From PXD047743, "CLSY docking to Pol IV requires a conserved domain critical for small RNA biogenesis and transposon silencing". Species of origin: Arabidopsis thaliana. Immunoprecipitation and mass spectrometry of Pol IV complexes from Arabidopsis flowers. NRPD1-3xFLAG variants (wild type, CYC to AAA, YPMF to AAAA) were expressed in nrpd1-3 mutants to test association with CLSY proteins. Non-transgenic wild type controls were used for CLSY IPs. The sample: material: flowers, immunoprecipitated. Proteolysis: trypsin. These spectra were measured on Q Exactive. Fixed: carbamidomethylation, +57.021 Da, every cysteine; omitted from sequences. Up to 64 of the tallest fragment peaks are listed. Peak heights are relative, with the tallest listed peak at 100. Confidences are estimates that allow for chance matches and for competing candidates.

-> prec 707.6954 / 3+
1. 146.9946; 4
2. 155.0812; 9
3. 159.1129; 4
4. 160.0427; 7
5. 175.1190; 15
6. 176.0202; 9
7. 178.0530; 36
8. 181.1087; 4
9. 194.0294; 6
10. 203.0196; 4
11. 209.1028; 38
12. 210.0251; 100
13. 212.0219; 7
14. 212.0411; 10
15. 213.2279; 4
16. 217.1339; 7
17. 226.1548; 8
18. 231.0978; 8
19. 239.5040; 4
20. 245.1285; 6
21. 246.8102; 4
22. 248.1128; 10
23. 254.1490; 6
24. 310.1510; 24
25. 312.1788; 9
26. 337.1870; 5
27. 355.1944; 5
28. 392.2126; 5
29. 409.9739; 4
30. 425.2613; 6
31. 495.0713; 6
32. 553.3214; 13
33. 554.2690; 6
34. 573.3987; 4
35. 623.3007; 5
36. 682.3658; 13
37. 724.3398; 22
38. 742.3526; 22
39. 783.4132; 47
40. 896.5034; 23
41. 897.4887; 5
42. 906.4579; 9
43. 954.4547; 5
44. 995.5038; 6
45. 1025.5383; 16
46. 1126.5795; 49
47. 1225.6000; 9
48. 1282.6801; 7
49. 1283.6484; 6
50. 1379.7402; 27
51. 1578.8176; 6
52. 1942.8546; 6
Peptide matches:
  HATPFSTPGVTEITEQLHR (confidence 99%)
Modifications: none; Explained intensity: 60%; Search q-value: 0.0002
Interpreted peaks:
1. 146.9946; 4 (?)
2. 155.0812; 9 (PG internal)
3. 159.1129; 4 (?)
4. 160.0427; 7 (?)
5. 175.1190; 15 (y1)
6. 176.0202; 9 (?)
7. 178.0530; 36 (?)
8. 181.1087; 4 (a2)
9. 194.0294; 6 (?)
10. 203.0196; 4 (?)
11. 209.1028; 38 (b2)
12. 210.0251; 100 (?)
13. 212.0219; 7 (?)
14. 212.0411; 10 (?)
15. 213.2279; 4 (?)
16. 217.1339; 7 (PF-CO internal)
17. 226.1548; 8 (?)
18. 231.0978; 8 (TE internal)
19. 239.5040; 4 (?)
20. 245.1285; 6 (PF internal)
21. 246.8102; 4 (?)
22. 248.1128; 10 (?)
23. 254.1490; 6 (PGV internal)
24. 310.1510; 24 (b3)
25. 312.1788; 9 (y2)
26. 337.1870; 5 (?)
27. 355.1944; 5 (?)
28. 392.2126; 5 (y6++)
29. 409.9739; 4 (?)
30. 425.2613; 6 (y3)
31. 495.0713; 6 (?)
32. 553.3214; 13 (y4)
33. 554.2690; 6 (b5)
34. 573.3987; 4 (?)
35. 623.3007; 5 (b6-H2O)
36. 682.3658; 13 (y5)
37. 724.3398; 22 (b7-H2O)
38. 742.3526; 22 (b7)
39. 783.4132; 47 (y6)
40. 896.5034; 23 (y7)
41. 897.4887; 5 (?)
42. 906.4579; 9 (y16++)
43. 954.4547; 5 (?)
44. 995.5038; 6 (b10)
45. 1025.5383; 16 (y8)
46. 1126.5795; 49 (y9)
47. 1225.6000; 9 (b12)
48. 1282.6801; 7 (y11)
49. 1283.6484; 6 (?)
50. 1379.7402; 27 (y12)
51. 1578.8176; 6 (?)
52. 1942.8546; 6 (?)